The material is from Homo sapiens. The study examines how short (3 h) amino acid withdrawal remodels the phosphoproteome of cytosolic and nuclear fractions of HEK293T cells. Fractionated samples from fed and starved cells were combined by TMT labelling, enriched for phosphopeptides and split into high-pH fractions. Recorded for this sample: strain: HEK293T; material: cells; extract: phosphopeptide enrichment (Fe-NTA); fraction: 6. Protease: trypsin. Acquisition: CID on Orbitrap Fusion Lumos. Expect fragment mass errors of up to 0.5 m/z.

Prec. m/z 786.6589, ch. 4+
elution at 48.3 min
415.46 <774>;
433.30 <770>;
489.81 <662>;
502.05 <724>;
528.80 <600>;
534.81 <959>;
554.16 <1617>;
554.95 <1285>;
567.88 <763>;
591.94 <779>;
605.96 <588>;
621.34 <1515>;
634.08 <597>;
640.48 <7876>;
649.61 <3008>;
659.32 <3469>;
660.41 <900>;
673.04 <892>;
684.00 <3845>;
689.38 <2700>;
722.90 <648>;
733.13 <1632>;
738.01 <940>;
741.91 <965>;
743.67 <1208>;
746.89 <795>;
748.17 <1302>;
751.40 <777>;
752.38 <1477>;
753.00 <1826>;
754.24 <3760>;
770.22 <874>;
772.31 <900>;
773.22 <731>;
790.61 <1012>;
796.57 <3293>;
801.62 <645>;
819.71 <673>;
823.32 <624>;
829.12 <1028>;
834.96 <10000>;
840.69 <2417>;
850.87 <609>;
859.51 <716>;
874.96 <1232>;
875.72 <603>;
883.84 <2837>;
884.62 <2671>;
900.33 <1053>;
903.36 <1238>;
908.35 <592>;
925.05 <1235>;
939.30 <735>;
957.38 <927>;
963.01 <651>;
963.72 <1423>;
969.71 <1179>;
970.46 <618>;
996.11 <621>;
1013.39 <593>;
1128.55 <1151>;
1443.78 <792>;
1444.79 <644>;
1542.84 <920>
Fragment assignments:
| m/z | ion |
|---|---|
| 433.30 | y2 |
| 591.94 | y7-H3PO4 2+ |
| 621.34 | b11 2+ |
| 640.48 | y8-H3PO4 2+ or y14-H3PO4 3+ |
| 659.32 | y4 |
| 660.41 | y4 isotope |
| 673.04 | y14 3+ |
| 684.00 | y9-H3PO4 2+ |
| 689.38 | y8 2+ |
| 733.13 | y9 2+ |
| 752.38 | y10-H3PO4 2+ |
| 772.31 | b6 |
| 796.57 | b20-H3PO4 3+ |
| 840.69 | b15 2+ |
| 850.87 | y11 2+ |
| 859.51 | y12-H3PO4 2+ |
| 874.96 | b16-H2O 2+ |
| 883.84 | b16 2+ |
| 900.33 | b8 |
| 908.35 | y12 2+ |
| 1013.39 | b9 |
| 1128.55 | b10 |
| 1443.78 | b13 |
| 1444.79 | b13 isotope |
| 1542.84 | b14 |
Putative peptide: (+229.16)-GPTTGEGALDLSDVHSPPK(+229.16)S(+79.97)PEGK(+229.16)
How sure: 80%
Competing matches: (+229.16)-GPTTGEGALDLSDVHS(+79.97)PPK(+229.16)SPEGK(+229.16) (20%)
From protein: Centrosomal protein 43 (CEP43, O95684)
Organism: Homo sapiens